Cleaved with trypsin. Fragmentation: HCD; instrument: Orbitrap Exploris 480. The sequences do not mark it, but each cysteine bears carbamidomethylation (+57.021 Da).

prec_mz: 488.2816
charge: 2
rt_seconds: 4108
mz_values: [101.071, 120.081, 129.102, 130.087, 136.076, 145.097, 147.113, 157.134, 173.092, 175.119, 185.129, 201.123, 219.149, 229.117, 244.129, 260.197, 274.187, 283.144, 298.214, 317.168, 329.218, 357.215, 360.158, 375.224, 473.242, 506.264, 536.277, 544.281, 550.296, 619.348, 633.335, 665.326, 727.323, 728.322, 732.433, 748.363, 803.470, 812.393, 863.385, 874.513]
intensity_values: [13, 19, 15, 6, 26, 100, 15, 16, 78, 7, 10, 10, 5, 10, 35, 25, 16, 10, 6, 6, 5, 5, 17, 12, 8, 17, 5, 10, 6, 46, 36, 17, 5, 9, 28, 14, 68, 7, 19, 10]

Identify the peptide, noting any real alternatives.
TAAILMDIK, secure

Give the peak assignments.
145.097 a2
173.092 b2
803.470 y7
619.348 y5
244.129 b3
732.433 y6
260.197 y2
360.158 int LMD
506.264 y4
157.134 int AI-CO
129.102 y1-H2O
147.113 y1
375.224 y3
185.129 int AI
229.117 int DI
874.513 y8
201.123 int DI-CO
473.242 int ILMD
130.087 y1-NH3
298.214 int AIL
329.218 a4
357.215 b4

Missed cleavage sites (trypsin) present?
There are none.